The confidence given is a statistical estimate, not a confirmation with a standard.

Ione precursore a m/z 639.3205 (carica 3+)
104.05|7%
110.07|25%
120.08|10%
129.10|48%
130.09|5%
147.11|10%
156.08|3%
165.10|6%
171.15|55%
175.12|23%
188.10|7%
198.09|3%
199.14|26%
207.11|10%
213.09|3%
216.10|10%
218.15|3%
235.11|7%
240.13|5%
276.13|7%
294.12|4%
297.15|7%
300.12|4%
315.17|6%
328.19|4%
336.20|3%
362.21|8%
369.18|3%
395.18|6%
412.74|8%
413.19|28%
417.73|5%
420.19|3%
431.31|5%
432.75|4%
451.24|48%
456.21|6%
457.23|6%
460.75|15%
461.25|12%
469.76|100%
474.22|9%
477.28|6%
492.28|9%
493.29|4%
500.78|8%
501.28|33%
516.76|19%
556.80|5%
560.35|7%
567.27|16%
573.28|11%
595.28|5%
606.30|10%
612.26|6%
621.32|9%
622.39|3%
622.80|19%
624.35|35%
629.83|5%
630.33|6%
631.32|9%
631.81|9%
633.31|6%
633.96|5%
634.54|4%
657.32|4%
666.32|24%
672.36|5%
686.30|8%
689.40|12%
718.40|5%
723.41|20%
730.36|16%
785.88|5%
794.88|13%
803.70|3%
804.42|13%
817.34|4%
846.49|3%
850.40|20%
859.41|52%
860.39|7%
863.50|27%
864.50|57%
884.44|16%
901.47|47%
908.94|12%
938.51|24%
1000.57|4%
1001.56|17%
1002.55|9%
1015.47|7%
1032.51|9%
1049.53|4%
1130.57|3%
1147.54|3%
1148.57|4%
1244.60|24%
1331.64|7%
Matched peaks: y1 +R (175.12) | y3 +KK (431.31) | y4 +E (560.35) | y5 +E (689.40) | y6 +D (804.42) | y7 +P (901.47) | y7^2 (451.24) | y8 +M (1032.51) | y8^2 (516.76) | y9 +D (1147.54) | y10 +P (1244.60) | y10^2 (622.80) | y11 +S (1331.64) | y11^2 (666.32) | y12^2 +K (730.36) | y13^2 +E (794.88) | y14^2 +E (859.41) | y14^3 (573.28) | y15^2 +V (908.94) | y15^3 (606.30) | b2 +VV (199.14) | b3 +E (328.19) | b4 +E (457.23) | b6 +KS (672.36) | b8 +PD (884.44) | b9 +M (1015.47) | y5-H2O^2 (336.20) | y11-H2O^2 (657.32) | y13-H2O^2 (785.88) | y14-H2O^2 (850.40) | a2 (171.15) | precursor-H2O^3 (633.31) | int. SPD (300.12) | int. EEKS (474.22) | immonium M (104.05)
Likeliest peptide: VVEEKSPDMPDEEKKR, 0.99
Modifications: none
Formula: C80H134N22O30S
Calculated mass: 1914.9357 Da
Precursor error: +2.1 ppm
Explained intensity: 42%
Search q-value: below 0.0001
Protein match: Arginine--tRNA ligase (argS, B2UPU8)
Location: 414-429
Observed mass: 1914.940 Da

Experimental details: Sampled organism(s): Akkermansia muciniphila ATCC BAA-835. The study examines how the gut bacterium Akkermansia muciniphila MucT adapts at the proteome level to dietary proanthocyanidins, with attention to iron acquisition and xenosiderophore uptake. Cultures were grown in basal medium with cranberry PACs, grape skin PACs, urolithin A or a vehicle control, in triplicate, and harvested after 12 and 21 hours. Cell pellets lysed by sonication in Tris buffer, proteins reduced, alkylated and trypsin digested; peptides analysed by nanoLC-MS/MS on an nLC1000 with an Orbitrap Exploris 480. Experimental condition: strain: MucT (ATCC BAA-835); material: cells; medium: basal medium; treatment: vehicle control; time: 12 h. The protease here was trypsin. MS2 spectra: HCD, acquired on Orbitrap Exploris 480.